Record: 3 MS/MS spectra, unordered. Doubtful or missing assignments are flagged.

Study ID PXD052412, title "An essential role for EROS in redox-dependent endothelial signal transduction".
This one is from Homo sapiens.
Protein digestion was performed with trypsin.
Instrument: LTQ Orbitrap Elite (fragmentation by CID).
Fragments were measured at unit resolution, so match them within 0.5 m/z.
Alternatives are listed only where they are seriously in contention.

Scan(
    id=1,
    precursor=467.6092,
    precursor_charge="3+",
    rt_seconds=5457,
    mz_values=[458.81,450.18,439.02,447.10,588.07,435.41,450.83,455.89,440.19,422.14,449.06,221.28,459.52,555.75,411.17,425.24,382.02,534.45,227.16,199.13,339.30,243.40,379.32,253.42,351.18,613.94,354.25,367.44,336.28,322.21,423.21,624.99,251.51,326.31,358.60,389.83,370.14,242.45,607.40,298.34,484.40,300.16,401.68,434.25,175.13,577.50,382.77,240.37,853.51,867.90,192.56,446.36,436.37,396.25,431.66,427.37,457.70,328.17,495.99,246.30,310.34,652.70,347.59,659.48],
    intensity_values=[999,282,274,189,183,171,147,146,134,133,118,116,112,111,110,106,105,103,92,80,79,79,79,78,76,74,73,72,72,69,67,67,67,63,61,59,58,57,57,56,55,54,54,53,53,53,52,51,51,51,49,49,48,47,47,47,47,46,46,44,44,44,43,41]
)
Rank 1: LLGISSDVIEKAR
Chance of being right: 0.90
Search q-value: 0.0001
Order taken from the database: G3-S5, S6-K11
Fragment annotation: 175.13 -> y1+, 199.13 -> a2+ or b4++, 227.16 -> b2+, 246.30 -> y2+, 450.18 -> b9++ or y8-H2O++, 458.81 -> y8++, 484.40 -> b5+, 588.07 -> y11++, 613.94 -> b12++

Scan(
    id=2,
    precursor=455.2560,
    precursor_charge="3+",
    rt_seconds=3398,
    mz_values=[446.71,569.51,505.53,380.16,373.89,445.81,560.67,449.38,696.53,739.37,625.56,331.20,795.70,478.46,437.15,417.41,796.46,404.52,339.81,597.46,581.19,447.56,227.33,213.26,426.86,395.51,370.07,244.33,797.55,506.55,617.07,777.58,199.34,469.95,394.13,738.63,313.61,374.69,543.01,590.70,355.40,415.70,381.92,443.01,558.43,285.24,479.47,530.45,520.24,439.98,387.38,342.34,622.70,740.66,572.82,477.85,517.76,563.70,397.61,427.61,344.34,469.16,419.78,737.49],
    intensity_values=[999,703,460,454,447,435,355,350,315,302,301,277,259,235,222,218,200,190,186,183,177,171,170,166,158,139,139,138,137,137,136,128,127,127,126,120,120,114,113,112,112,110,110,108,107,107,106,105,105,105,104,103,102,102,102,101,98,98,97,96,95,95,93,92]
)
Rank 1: VARKGGGLAGVGGGAH
Chance of being right: 0.40
Lower-ranked matches: HFNAPSHIRRK via the M+1 peak (0.10)
The evidence is split between these peptides.
Fragment annotation for the leading candidate: 227.33 -> y2+, 313.61 -> y8++, 370.07 -> y9++, 380.16 -> b14+++ or y5-H2O+, 426.86 -> y11++, 449.38 -> p-H2O+++, 560.67 -> b14-H2O++, 569.51 -> b6+ or b14++, 597.46 -> y14++, 625.56 -> y8+, 738.63 -> y9+, 795.70 -> y10+

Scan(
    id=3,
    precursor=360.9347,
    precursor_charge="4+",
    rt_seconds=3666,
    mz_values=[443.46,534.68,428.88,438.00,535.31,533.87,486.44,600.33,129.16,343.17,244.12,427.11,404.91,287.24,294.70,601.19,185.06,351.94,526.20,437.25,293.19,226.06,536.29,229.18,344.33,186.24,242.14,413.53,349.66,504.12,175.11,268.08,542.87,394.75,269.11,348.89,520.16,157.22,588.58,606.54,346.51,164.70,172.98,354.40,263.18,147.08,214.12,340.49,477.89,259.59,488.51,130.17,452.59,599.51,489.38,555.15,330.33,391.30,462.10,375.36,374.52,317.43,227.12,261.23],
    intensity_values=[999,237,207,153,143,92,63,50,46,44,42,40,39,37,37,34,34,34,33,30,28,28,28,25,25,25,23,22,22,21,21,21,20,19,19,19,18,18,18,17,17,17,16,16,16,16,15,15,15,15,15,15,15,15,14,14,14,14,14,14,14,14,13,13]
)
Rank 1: LKMPDMHVNMPK
Chance of being right: 0.90
Lower-ranked matches: GTGRGGGGGGGGGAPRGR (0.05)
The evidence is split between these peptides.
Order taken from the database: M6-N9, P11-K12
Fragment annotation for the leading candidate: 242.14 -> b2+, 244.12 -> y2+, 428.88 -> y7++, 443.46 -> y11+++, 486.44 -> y8++, 533.87 -> b9++, 534.68 -> y9++, 600.33 -> y10++